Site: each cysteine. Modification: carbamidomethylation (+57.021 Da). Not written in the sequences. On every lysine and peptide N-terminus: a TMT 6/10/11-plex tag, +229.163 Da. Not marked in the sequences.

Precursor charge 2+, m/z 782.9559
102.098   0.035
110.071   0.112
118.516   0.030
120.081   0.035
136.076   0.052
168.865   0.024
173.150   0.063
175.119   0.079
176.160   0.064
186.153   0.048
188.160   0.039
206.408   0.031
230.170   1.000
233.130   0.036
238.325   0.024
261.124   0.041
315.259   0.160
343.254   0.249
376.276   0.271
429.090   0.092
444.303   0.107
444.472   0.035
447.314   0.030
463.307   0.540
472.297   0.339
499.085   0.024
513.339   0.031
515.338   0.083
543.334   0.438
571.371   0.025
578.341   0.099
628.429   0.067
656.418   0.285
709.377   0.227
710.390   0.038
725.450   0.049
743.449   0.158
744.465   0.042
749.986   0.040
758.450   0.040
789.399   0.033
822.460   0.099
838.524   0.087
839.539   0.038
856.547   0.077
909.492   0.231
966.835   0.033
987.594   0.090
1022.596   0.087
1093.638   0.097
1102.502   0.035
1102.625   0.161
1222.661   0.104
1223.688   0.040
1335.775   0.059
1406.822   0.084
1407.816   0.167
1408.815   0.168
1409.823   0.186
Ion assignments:
ion	m/z
y1 +K	376.276
y2 +S	463.307
y4 +MD	709.377
y5 +I	822.460
y6 +S	909.492
y9 +EAI	1222.661
b1 +L	343.254
b2 +E	472.297
b3 +A	543.334
b4 +I	656.418
b5 +S	743.449
b6-H2O	838.524
a1	315.259
a2	444.303
a3	515.338
intact tag	230.170
Ranking:
1) LEAISIMDSK: very high
Modified residues: only the fixed ones
Molecular formula: C63[13C]8H123N13[15N]2O21S
Mass error: +1.6 ppm
Share of listed intensity explained: 62%
Backbone bonds with an ion: 8 of 9
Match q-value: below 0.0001
Measured neutral mass: 1563.897 Da
Order taken from the database: M7-D8

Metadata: Sample: Rattus norvegicus. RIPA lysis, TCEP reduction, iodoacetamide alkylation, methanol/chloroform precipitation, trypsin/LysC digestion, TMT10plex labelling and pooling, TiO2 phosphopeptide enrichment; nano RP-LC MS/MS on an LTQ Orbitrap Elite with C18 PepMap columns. Experimental condition: strain: INS-1E; material: cell lysate; medium: Krebs-Ringer bicarbonate HEPES buffer; multiplexed conditions: high glucose 16.7 mM and low glucose 2.5 mM at 5, 30 and 60 min. The digest was prepared with trypsin. These spectra were measured on LTQ Orbitrap Elite.